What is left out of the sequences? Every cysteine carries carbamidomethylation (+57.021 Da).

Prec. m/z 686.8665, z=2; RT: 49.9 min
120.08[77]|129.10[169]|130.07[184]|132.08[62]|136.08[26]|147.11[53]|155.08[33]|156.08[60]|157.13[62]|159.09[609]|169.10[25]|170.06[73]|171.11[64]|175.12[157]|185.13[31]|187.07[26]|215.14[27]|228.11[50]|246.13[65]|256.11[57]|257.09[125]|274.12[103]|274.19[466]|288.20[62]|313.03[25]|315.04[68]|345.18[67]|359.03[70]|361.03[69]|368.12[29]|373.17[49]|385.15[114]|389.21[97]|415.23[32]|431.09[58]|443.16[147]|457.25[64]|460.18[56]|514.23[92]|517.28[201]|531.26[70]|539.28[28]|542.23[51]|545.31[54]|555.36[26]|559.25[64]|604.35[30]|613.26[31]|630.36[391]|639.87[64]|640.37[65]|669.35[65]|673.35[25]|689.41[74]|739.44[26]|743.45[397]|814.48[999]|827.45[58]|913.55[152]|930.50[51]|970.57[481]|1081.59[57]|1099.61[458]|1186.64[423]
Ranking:
* WSEGVALLQDVR (prob. 99%)
PTMs: none
Mass error: +2.8 ppm
Share of listed intensity explained: 69%
Protein's organism: Homo sapiens
Measured neutral mass: 1371.718 Da
Fragment assignments:
internal AL-CO	157.13
immonium W	159.09
internal VA	171.11
y1	175.12
internal AL	185.13
internal EG	187.07
a2	246.13
b2-H2O	256.11
y2	274.19
internal SEGV	373.17
b3-H2O	385.15
y3	389.21
b4	460.18
y4	517.28
a5	531.26
b5	559.25
y5	630.36
y6	743.45
y7	814.48
y8	913.55
y9	970.57
y10-H2O	1081.59
y10	1099.61
y11	1186.64

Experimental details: Species sampled: Homo sapiens. MS/MS fragmentation: HCD.